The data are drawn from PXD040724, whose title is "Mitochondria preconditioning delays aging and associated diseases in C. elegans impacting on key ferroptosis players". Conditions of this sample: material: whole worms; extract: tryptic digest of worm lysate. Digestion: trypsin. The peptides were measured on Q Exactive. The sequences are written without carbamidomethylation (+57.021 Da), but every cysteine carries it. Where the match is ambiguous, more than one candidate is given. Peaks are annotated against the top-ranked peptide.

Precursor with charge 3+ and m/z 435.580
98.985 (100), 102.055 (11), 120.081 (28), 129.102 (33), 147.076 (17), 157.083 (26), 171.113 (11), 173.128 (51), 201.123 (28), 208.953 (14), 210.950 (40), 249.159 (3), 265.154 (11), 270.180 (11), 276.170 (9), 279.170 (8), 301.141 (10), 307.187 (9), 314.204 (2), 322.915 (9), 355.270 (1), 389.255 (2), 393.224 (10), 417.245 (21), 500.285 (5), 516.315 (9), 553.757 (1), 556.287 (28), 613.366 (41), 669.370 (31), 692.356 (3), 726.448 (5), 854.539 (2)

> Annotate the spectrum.
* 417.245 = y3 +LER
* 516.315 = y4 +V
* 613.366 = y5 +P
* 307.187 = y5++
* 726.448 = y6 +I
* 854.539 = y7 +K
* 692.356 = b6
* 147.076 = a2
* 389.255 = internal FKI
* 102.055 = imm(E)
* 120.081 = imm(F)

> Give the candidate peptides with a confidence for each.
SSEFKIPVLER, secure, 99%

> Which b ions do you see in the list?
b6.

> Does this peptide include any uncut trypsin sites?
1; cleavage was missed after K5.